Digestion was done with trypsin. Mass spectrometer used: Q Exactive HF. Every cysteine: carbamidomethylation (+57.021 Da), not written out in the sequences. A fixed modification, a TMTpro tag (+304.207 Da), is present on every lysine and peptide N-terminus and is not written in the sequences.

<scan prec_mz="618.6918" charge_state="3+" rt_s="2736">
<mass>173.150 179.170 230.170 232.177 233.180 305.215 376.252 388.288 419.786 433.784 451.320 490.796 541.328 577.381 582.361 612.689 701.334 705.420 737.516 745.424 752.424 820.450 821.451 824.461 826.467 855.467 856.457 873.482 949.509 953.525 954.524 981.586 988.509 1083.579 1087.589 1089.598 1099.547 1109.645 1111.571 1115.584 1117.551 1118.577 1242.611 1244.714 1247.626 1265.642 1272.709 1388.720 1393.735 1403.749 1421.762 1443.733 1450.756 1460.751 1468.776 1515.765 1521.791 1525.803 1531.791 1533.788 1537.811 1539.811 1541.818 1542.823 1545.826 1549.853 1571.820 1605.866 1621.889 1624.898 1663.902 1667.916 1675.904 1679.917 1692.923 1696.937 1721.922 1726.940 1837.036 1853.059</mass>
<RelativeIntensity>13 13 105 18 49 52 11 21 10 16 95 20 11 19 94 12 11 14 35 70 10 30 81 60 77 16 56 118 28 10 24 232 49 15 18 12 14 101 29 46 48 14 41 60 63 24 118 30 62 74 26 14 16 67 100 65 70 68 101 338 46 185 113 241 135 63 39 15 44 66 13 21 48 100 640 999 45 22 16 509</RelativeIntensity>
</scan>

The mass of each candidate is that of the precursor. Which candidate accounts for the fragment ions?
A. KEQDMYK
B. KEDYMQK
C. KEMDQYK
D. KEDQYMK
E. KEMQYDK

Choice D (KEDQYMK). Ion matches (b and y): 8 for A, 8 for B, 6 for C, 12 for D and 6 for E.

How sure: 99%
Fragment ions:
cleaved tag: 305.215
b2++: 433.784
y1+: 451.320
y2+: 582.361
prec-H2O+++: 612.689
b1+: 737.516
y3+: 745.424
y4-H2O+: 855.467
y4-NH3+: 856.457
y4+: 873.482
b3+: 981.586
y5+: 988.509
y6-H2O+: 1099.547
b4+: 1109.645
y6+: 1117.551
a5+: 1244.714
b5+: 1272.709
b6+: 1403.749